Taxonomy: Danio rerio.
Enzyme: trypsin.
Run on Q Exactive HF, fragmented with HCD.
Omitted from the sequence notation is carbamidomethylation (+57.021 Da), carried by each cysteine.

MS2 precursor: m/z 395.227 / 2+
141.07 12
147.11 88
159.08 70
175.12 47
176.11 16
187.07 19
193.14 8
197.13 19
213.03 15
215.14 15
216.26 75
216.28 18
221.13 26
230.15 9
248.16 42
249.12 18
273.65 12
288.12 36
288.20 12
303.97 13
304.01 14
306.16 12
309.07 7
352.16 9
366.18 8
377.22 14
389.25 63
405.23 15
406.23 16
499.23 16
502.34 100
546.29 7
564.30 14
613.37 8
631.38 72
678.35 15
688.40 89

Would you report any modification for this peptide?
Negative.

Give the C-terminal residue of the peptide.
Arginine, i.e. R.

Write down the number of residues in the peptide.
Residue count: 7.

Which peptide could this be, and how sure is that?
TGEITLR
Reliability: 0.99

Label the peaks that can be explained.
m/z 502.34: y4
m/z 688.40: y6
m/z 631.38: y5
m/z 159.08: b2
m/z 389.25: y3
m/z 175.12: y1
m/z 288.12: b3
m/z 187.07: int(GE)
m/z 197.13: int(IT-H2O)
m/z 215.14: int(IT)
m/z 288.20: y2
m/z 141.07: b2-H2O
m/z 613.37: y5-H2O

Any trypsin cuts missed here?
No, none.

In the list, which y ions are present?
y1, y2, y3, y4, y5 and y6.